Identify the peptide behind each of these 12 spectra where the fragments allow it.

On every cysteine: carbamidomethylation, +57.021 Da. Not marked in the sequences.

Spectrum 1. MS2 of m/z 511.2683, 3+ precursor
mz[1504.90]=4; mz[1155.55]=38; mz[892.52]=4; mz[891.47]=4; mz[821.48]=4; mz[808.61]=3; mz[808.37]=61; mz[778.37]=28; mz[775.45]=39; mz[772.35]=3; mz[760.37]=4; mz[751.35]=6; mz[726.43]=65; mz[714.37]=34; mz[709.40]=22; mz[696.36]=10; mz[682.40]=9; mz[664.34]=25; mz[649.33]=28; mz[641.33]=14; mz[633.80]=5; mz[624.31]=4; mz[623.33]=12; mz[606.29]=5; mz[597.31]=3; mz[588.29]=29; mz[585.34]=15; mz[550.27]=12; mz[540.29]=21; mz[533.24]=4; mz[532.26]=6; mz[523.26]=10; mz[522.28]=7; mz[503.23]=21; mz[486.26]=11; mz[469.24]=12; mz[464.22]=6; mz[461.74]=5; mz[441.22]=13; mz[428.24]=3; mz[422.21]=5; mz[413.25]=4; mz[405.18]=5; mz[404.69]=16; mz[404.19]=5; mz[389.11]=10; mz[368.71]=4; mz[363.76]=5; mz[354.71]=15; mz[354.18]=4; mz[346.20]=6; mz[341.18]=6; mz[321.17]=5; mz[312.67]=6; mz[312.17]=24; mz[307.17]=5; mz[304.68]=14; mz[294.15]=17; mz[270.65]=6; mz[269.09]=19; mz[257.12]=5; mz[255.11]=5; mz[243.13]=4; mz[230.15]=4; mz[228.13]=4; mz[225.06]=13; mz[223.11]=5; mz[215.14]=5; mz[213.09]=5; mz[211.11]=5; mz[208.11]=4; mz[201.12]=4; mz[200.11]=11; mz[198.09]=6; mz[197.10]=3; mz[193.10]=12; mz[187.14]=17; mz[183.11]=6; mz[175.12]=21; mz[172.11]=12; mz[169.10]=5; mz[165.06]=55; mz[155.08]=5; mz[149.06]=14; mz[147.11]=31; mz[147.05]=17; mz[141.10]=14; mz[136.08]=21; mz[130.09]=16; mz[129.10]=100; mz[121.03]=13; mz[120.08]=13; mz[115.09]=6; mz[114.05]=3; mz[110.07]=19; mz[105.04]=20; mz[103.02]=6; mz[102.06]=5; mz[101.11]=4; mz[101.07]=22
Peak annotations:
m/z 147.11: y1
m/z 294.15: y2
m/z 422.21: y3
m/z 550.27: y4
m/z 649.33: y5
m/z 778.37: y6
m/z 200.11: b1
m/z 540.29: b4
m/z 270.65: b4²⁺
m/z 641.33: b5
m/z 321.17: b5²⁺
m/z 129.10: y1-H2O
m/z 130.09: y1-NH3
m/z 230.15: y2-CH4SO
m/z 404.19: y3-H2O
m/z 405.18: y3-NH3
m/z 486.26: y4-CH4SO
m/z 532.26: y4-H2O
m/z 533.24: y4-NH3
m/z 585.34: y5-CH4SO
m/z 714.37: y6-CH4SO
m/z 760.37: y6-H2O
m/z 522.28: b4-H2O
m/z 523.26: b4-NH3
m/z 623.33: b5-H2O
m/z 624.31: b5-NH3
m/z 368.71: b6-H2O²⁺
m/z 341.18: KPD internal
m/z 101.07: Imm-Q
m/z 101.11: Imm-K
m/z 102.06: Imm-E
Best match: [+43.0058]-RKPDTIEVQQM[+15.9949]K [85%]
Error: +0.4 ppm; Intensity explained: 34%

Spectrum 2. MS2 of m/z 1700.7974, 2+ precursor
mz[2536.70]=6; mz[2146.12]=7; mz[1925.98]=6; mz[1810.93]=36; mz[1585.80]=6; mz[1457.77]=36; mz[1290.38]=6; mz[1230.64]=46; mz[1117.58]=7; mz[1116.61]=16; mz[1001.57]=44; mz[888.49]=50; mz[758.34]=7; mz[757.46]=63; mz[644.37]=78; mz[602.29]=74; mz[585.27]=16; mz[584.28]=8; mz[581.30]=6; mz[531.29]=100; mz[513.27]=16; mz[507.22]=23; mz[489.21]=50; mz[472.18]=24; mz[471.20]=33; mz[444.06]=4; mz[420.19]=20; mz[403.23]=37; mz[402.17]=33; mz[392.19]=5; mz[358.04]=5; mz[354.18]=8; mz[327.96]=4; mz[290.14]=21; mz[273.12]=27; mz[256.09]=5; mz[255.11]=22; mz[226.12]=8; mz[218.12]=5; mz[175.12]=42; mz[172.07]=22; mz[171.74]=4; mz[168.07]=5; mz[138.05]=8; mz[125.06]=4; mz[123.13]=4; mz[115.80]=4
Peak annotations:
m/z 175.12: y1
m/z 290.14: y2
m/z 403.23: y3
m/z 531.29: y4
m/z 644.37: y5
m/z 757.46: y6
m/z 888.49: y7
m/z 1001.57: y8
m/z 1116.61: y9
m/z 1230.64: y10
m/z 1457.77: y12
m/z 1810.93: y15
m/z 1925.98: y16
m/z 172.07: b1
m/z 273.12: b2
m/z 420.19: b3
m/z 507.22: b4
m/z 513.27: y4-H2O
m/z 255.11: b2-H2O
m/z 256.09: b2-NH3
m/z 402.17: b3-H2O
m/z 489.21: b4-H2O
m/z 602.29: b5-H2O
m/z 392.19: a3
m/z 226.12: PQ internal
Best match: [+43.0058]-QTFSISSMSENGYDPQQNLNDLMLLQLDR [90%]
Error: +2.7 ppm; Intensity explained: 83%

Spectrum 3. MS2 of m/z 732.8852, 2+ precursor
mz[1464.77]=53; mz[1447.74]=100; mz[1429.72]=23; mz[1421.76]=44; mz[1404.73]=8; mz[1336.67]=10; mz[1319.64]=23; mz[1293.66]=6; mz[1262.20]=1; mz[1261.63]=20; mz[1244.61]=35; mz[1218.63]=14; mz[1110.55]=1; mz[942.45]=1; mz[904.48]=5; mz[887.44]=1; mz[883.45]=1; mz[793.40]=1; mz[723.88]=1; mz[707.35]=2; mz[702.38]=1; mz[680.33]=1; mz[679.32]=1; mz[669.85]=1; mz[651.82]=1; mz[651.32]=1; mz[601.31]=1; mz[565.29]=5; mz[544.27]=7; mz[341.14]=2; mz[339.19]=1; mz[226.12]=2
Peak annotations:
m/z 544.27: y5
m/z 883.45: y8
m/z 793.40: b6
m/z 1261.63: b10
m/z 339.19: b2-NH3
m/z 565.29: b4-NH3
m/z 679.32: b5-NH3
m/z 904.48: b7-NH3
m/z 1244.61: b10-NH3
m/z 651.32: b11-NH3²⁺
m/z 723.88: prec-H2O²⁺
m/z 1464.77: prec
m/z 341.14: PEN internal
Best match: [+43.0058]-RRPENPKPQDGK [35%]

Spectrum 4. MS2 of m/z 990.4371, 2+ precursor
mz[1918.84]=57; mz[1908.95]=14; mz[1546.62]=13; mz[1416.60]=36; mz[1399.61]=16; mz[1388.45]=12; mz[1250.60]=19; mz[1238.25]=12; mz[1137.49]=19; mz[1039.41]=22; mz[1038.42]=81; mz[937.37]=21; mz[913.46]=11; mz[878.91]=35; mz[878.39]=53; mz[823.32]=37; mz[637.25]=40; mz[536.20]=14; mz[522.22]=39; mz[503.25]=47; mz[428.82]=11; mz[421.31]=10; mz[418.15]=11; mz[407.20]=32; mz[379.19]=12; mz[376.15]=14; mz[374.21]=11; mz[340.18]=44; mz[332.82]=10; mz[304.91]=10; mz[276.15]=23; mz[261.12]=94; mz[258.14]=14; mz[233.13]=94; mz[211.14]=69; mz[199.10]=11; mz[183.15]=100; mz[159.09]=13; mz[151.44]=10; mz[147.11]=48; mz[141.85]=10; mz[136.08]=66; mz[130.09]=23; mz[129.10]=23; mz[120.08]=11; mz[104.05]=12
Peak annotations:
m/z 147.11: y1
m/z 276.15: y2
m/z 407.20: y3
m/z 522.22: y4
m/z 637.25: y5
m/z 823.32: y6
m/z 937.37: y7
m/z 1038.42: y8
m/z 261.12: b2
m/z 129.10: y1-H2O
m/z 130.09: y1-NH3
m/z 258.14: y2-H2O
m/z 233.13: a2
m/z 104.05: Imm-M
m/z 136.08: Imm-Y
m/z 159.09: Imm-W
Best match: YPMEHGIITNWDDMEK at M+1 [99%]
Intensity explained: 48%

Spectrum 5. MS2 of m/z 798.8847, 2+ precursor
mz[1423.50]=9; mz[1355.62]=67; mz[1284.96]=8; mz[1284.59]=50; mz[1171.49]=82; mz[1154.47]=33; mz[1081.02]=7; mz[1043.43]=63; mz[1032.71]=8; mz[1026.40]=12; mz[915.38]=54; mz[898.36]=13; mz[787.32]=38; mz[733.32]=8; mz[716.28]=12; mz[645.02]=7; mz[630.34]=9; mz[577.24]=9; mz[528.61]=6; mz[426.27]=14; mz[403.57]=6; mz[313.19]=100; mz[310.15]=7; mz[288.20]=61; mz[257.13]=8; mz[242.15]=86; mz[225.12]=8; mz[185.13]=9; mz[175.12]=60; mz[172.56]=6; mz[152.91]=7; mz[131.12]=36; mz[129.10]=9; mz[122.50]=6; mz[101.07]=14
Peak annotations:
m/z 175.12: y1
m/z 716.28: y6
m/z 787.32: y7
m/z 915.38: y8
m/z 1043.43: y9
m/z 1171.49: y10
m/z 1284.59: y11
m/z 1355.62: y12
m/z 242.15: b2
m/z 313.19: b3
m/z 426.27: b4
m/z 898.36: y8-NH3
m/z 1026.40: y9-NH3
m/z 1154.47: y10-NH3
m/z 577.24: y10-H2O²⁺
m/z 225.12: b2-NH3
m/z 185.13: AL internal
m/z 257.13: QQ internal
m/z 101.07: Imm-Q
Best match: IQALQQQADEAED[-18.0106]R [40%]; else IQALQQQAD[-18.0106]EAEDR [35%]
The peaks do not settle the modification site.

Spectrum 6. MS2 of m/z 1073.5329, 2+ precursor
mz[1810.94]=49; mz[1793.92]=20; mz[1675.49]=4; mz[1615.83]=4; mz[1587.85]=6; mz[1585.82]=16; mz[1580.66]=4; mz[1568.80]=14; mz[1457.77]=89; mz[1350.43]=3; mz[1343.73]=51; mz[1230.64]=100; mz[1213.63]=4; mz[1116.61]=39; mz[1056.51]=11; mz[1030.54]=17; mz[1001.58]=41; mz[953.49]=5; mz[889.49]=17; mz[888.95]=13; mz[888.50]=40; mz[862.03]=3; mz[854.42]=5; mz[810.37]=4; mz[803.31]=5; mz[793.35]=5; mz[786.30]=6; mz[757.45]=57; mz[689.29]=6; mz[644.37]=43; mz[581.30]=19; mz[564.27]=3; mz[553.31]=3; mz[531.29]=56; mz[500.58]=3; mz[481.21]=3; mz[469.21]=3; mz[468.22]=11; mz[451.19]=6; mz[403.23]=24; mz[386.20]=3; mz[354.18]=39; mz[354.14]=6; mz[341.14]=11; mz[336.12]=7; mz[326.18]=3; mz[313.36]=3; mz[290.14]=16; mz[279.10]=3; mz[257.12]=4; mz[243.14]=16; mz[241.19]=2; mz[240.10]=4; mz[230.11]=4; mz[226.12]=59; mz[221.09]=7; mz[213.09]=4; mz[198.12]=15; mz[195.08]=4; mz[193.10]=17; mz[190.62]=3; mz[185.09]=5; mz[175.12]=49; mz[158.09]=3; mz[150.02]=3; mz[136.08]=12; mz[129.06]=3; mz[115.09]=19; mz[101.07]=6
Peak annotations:
m/z 175.12: y1
m/z 290.14: y2
m/z 403.23: y3
m/z 531.29: y4
m/z 644.37: y5
m/z 757.45: y6
m/z 888.50: y7
m/z 1001.58: y8
m/z 1116.61: y9
m/z 1230.64: y10
m/z 1343.73: y11
m/z 1457.77: y12
m/z 1585.82: y13
m/z 1810.94: y15
m/z 221.09: b2
m/z 336.12: b3
m/z 689.29: b6
m/z 158.09: y1-NH3
m/z 386.20: y3-NH3
m/z 1568.80: y13-NH3
m/z 1793.92: y15-NH3
m/z 786.30: b7-NH3
m/z 193.10: a2
m/z 185.09: DP-CO internal
m/z 198.12: PQ-CO internal
m/z 213.09: DP internal
m/z 226.12: PQ internal
m/z 257.12: QQ internal
m/z 279.10: YD internal
m/z 341.14: DPQ internal
m/z 354.18: PQQ internal
m/z 468.22: PQQN internal
m/z 581.30: PQQNL internal
m/z 101.07: Imm-Q
m/z 136.08: Imm-Y
Best match: GYDPQQNLNDLMLLQLDR [99%]
Error: -0.6 ppm; Intensity explained: 82%

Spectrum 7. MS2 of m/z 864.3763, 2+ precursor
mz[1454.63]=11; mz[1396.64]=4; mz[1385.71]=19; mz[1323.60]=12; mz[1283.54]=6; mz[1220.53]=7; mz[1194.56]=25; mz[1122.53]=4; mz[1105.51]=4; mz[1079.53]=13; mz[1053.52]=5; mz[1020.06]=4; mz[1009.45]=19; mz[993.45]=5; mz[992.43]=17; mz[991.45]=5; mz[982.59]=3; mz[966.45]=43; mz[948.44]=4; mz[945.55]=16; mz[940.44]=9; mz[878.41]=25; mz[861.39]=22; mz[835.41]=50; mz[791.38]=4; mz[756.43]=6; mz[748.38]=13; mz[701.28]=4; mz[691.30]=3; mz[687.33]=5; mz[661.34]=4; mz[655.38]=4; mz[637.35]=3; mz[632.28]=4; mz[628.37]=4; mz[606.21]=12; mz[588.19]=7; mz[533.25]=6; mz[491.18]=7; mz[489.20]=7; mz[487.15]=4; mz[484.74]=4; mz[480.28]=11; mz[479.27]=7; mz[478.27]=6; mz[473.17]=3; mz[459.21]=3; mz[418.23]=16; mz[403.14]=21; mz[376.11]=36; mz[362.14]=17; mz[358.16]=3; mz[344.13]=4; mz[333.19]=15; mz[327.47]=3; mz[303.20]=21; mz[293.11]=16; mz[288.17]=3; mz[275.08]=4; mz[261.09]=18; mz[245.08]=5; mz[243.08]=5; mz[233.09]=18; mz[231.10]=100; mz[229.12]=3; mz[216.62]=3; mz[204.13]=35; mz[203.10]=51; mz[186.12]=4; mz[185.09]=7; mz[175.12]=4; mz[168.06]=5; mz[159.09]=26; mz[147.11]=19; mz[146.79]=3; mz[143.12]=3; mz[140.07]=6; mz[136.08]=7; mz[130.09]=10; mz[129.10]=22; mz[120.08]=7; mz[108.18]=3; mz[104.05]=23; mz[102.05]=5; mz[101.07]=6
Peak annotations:
m/z 147.11: y1
m/z 204.13: y2
m/z 303.20: y3
m/z 418.23: y4
m/z 533.25: y5
m/z 791.38: y7
m/z 878.41: y8
m/z 1009.45: y9
m/z 231.10: b2
m/z 362.14: b3
m/z 491.18: b4
m/z 606.21: b5
m/z 129.10: y1-H2O
m/z 130.09: y1-NH3
m/z 186.12: y2-H2O
m/z 687.33: y6-NH3
m/z 861.39: y8-NH3
m/z 991.45: y9-H2O
m/z 992.43: y9-NH3
m/z 1105.51: y10-NH3
m/z 1220.53: y11-NH3
m/z 344.13: b3-H2O
m/z 473.17: b4-H2O
m/z 588.19: b5-H2O
m/z 701.28: b6-H2O
m/z 203.10: a2
m/z 229.12: DL internal
m/z 233.09: EM-CO internal
m/z 243.08: EM-H2O internal
m/z 245.08: ED internal
m/z 261.09: EM internal
m/z 358.16: EDL internal
m/z 376.11: MED internal
m/z 489.20: MEDL internal
m/z 102.05: Imm-E
m/z 104.05: Imm-M
Best match: TEMEDLMSSK[+43.0058]DDVGK [35%]

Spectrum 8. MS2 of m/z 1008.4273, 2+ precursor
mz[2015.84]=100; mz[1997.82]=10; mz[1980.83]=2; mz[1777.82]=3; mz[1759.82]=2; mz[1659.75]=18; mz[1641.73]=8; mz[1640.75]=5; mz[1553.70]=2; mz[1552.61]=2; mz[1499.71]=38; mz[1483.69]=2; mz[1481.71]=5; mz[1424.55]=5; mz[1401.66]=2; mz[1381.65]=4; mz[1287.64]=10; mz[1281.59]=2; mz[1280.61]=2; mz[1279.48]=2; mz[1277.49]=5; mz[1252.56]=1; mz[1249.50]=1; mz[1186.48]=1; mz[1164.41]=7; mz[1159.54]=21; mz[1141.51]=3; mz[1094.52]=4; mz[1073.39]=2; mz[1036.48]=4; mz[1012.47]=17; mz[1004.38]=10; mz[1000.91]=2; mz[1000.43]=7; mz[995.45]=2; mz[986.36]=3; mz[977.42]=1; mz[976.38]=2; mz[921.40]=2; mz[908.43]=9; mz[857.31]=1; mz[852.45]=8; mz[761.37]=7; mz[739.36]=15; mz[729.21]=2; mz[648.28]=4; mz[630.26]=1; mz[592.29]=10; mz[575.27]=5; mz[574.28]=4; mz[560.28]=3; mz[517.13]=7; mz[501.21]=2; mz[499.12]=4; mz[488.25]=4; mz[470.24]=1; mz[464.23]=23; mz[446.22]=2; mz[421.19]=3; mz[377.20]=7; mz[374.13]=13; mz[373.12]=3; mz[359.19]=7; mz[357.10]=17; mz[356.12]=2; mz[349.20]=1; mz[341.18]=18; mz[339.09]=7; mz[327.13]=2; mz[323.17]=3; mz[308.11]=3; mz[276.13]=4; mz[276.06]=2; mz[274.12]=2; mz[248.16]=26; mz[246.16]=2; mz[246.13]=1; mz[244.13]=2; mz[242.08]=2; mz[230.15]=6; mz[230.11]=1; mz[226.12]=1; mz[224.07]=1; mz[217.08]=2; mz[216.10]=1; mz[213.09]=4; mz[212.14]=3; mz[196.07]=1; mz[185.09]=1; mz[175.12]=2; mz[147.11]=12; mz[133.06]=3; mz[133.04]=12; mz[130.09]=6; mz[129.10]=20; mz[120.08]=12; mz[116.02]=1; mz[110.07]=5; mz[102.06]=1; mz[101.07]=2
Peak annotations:
m/z 147.11: y1
m/z 248.16: y2
m/z 377.20: y3
m/z 464.23: y4
m/z 592.29: y5
m/z 739.36: y6
m/z 852.45: y7
m/z 1012.47: y8
m/z 1159.54: y9
m/z 1287.64: y10
m/z 1499.71: y12
m/z 1659.75: y13
m/z 242.08: b3
m/z 357.10: b4
m/z 517.13: b5
m/z 729.21: b7
m/z 857.31: b8
m/z 1004.38: b9
m/z 1164.41: b10
m/z 1277.49: b11
m/z 1424.55: b12
m/z 1552.61: b13
m/z 129.10: y1-H2O
m/z 130.09: y1-NH3
m/z 230.15: y2-H2O
m/z 359.19: y3-H2O
m/z 446.22: y4-H2O
m/z 574.28: y5-H2O
m/z 575.27: y5-NH3
m/z 995.45: y8-NH3
m/z 1481.71: y12-H2O
m/z 1641.73: y13-H2O
m/z 224.07: b3-H2O
m/z 339.09: b4-H2O
m/z 499.12: b5-H2O
m/z 986.36: b9-H2O
m/z 976.38: a9
m/z 1249.50: a11
m/z 2015.84: prec
m/z 185.09: PD-CO internal
m/z 213.09: PD internal
m/z 216.10: QS internal
m/z 217.08: SE internal
m/z 244.13: DK internal
m/z 246.13: CL-CO internal
m/z 274.12: CL internal
m/z 276.06: DC internal
m/z 276.13: FQ internal
m/z 308.11: FC internal
m/z 341.18: PDK internal
m/z 373.12: DCP internal
m/z 421.19: FCL internal
m/z 488.25: PDKF internal
m/z 501.21: CPDK internal
m/z 648.28: PDKFC internal
m/z 761.37: PDKFCL internal
m/z 101.07: Imm-Q
m/z 102.06: Imm-E
m/z 120.08: Imm-F
m/z 133.04: Imm-C(cam)
Best match: N[-17.0265]GSDCPDKFCLFQSETK [70%]

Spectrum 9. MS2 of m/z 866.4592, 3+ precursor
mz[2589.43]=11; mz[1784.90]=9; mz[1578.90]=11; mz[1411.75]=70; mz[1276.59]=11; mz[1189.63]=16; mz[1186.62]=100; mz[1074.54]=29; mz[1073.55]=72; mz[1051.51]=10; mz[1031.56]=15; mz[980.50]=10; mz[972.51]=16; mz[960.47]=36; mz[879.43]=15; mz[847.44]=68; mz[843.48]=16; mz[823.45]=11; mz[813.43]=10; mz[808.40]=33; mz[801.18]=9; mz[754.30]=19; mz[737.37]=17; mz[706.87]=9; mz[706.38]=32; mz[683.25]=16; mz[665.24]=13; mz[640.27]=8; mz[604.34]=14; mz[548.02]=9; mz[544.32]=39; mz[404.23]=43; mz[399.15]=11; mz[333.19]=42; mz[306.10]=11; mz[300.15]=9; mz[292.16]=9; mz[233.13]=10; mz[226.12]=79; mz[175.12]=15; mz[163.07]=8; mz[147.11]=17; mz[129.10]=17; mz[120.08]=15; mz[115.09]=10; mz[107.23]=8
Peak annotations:
m/z 175.12: y1
m/z 544.32: y5
m/z 843.48: y8
m/z 972.51: y9
m/z 1073.55: y10
m/z 706.38: y13²⁺
m/z 1186.62: b11
m/z 1411.75: b13
m/z 813.43: b15²⁺
m/z 120.08: b2-H2O²⁺
m/z 300.15: DAI internal
Best match: KQSGVDDMVLLPQITEDAIAANLR [90%]
Error: +1.0 ppm; Intensity explained: 37%

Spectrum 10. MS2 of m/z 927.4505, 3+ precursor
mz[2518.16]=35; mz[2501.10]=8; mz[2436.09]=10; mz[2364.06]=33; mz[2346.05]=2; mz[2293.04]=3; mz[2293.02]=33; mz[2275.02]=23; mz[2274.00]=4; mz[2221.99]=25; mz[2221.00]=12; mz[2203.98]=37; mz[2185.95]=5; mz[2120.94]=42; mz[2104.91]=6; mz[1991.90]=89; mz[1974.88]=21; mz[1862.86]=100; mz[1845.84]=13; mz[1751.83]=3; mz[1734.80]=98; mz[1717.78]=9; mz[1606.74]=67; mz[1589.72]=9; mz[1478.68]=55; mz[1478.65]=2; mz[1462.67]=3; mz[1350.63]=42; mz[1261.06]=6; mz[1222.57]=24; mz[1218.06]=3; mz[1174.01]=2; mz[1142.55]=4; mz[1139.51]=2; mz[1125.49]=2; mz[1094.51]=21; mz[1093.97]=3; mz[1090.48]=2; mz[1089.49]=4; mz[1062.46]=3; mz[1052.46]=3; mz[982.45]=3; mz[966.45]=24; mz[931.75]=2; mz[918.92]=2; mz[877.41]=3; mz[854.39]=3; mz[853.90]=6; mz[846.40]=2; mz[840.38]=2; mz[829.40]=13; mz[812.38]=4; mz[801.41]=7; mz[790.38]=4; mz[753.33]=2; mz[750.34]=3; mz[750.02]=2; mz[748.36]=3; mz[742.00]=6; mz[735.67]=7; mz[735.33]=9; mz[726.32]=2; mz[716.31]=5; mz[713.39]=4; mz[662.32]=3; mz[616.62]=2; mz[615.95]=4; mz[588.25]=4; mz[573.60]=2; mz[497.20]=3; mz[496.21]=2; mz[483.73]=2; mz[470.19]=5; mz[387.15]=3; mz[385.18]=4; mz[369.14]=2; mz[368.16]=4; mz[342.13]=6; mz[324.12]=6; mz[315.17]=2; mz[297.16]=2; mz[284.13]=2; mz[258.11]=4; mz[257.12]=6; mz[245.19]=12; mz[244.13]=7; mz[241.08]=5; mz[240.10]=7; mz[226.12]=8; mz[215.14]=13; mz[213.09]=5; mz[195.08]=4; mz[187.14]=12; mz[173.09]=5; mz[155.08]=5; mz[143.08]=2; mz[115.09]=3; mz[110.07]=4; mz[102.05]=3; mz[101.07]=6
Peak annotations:
m/z 245.19: y2
m/z 588.25: b5
m/z 716.31: b6
m/z 829.40: b7
m/z 966.45: b8
m/z 483.73: b8²⁺
m/z 1094.51: b9
m/z 1222.57: b10
m/z 1350.63: b11
m/z 1478.68: b12
m/z 1606.74: b13
m/z 1734.80: b14
m/z 1862.86: b15
m/z 1991.90: b16
m/z 2120.94: b17
m/z 2221.99: b18
m/z 2293.04: b19
m/z 2364.06: b20
m/z 1218.06: b21²⁺
m/z 1589.72: b13-NH3
m/z 1717.78: b14-NH3
m/z 1845.84: b15-NH3
m/z 1974.88: b16-NH3
m/z 1052.46: b17-NH3²⁺
m/z 2203.98: b18-H2O
m/z 2275.02: b19-H2O
m/z 2346.05: b20-H2O
m/z 1174.01: b20-NH3²⁺
m/z 2518.16: b22-H2O
m/z 115.09: AA-CO internal
m/z 143.08: AA internal
m/z 155.08: TA-H2O internal
m/z 173.09: TA internal
m/z 187.14: TL-CO internal
m/z 215.14: TL internal
m/z 226.12: TAA-H2O internal
m/z 240.10: EQ-H2O internal
m/z 244.13: TAA internal
m/z 257.12: QQ internal
m/z 258.11: EQ internal
m/z 315.17: TAAA internal
m/z 369.14: QEE-H2O internal
m/z 385.18: QQQ internal
m/z 387.15: QEE internal
m/z 101.07: Imm-Q
m/z 102.05: Imm-E
m/z 110.07: Imm-H
Best match: RAACEQLHQQQQQQQEETAAATLL [99%]
Error: -0.4 ppm; Intensity explained: 79%

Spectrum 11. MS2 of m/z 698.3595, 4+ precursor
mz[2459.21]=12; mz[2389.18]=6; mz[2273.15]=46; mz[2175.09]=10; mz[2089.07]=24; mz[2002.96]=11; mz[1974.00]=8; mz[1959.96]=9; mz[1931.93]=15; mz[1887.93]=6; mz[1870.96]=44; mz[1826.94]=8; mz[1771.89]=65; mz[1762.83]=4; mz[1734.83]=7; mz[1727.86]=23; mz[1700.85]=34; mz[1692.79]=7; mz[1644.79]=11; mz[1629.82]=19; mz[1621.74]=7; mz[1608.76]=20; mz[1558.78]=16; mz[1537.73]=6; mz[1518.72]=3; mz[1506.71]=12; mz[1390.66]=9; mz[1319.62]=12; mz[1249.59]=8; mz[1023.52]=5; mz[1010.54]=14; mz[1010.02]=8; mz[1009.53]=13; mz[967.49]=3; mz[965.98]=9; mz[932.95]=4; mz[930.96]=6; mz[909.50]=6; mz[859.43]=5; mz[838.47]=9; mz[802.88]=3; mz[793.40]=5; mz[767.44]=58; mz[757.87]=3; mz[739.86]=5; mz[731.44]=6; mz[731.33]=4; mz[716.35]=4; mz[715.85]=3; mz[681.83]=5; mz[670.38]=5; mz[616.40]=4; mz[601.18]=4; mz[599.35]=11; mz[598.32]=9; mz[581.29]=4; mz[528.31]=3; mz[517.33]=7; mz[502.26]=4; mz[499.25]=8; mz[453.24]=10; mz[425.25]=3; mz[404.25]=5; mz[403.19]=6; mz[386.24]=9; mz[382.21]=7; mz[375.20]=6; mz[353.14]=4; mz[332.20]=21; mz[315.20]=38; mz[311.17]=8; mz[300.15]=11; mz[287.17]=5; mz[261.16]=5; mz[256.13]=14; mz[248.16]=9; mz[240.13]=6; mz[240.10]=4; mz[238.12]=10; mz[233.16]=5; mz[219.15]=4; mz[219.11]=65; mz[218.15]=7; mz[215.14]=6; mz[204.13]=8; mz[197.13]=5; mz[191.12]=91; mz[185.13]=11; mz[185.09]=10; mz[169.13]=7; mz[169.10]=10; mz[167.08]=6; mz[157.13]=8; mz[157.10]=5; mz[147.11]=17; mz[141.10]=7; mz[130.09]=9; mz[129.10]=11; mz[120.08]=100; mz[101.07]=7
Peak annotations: -
Best match: no peptide assigned

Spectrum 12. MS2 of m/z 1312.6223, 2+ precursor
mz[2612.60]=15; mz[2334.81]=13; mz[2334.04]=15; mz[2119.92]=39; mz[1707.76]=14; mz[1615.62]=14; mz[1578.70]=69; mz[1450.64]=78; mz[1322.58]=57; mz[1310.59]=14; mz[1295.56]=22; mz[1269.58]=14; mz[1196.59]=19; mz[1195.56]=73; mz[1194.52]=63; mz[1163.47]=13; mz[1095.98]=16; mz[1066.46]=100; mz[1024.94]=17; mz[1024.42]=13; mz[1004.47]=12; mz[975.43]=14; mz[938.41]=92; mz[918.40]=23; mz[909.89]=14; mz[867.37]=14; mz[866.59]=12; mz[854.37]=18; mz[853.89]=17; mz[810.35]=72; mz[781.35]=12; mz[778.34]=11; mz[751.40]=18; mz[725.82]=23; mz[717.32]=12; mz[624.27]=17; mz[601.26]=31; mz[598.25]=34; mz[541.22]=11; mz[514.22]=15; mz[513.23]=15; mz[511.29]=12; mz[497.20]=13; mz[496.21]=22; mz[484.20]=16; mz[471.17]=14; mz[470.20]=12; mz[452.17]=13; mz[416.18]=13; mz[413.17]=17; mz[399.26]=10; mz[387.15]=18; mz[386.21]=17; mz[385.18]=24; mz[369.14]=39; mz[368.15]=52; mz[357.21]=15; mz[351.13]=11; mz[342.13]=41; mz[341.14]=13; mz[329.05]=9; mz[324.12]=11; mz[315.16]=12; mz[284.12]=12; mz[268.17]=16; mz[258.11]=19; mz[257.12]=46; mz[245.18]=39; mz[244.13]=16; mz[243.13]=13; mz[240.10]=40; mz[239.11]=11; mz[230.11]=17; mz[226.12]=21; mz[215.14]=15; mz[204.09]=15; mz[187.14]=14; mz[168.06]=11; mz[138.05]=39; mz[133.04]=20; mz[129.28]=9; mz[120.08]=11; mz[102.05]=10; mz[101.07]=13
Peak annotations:
m/z 245.18: y2
m/z 810.35: b7
m/z 938.41: b8
m/z 1066.46: b9
m/z 1194.52: b10
m/z 1322.58: b11
m/z 1450.64: b12
m/z 725.82: b12²⁺
m/z 1578.70: b13
m/z 853.89: b14²⁺
m/z 918.40: b15²⁺
m/z 399.26: y4-H2O
m/z 909.89: b15-NH3²⁺
m/z 1024.94: b17-NH3²⁺
m/z 1095.98: b19-NH3²⁺
m/z 226.12: TAA-H2O internal
m/z 244.13: TAA internal
m/z 315.16: TAAA internal
m/z 357.21: AATL internal
m/z 369.14: QEE-H2O internal
m/z 385.18: QQQ internal
m/z 387.15: QEE internal
m/z 514.22: QQQE internal
m/z 101.07: Imm-Q
m/z 102.05: Imm-E
m/z 133.04: Imm-C(cam)
Best match: AACEQLHQQQQQQQEETAAATLL [90%]
Error: +0.2 ppm; Intensity explained: 45%

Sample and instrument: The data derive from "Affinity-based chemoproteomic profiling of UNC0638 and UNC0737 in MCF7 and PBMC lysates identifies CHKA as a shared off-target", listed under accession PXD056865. The analysed material came from Homo sapiens. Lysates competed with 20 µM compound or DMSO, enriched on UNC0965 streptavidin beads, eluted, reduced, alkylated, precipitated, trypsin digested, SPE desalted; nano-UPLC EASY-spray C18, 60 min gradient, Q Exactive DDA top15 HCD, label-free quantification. The protease used was trypsin. Spectra were acquired on Q Exactive. Where isotope peaks gave a fragment's charge, it was converted to its singly charged m/z.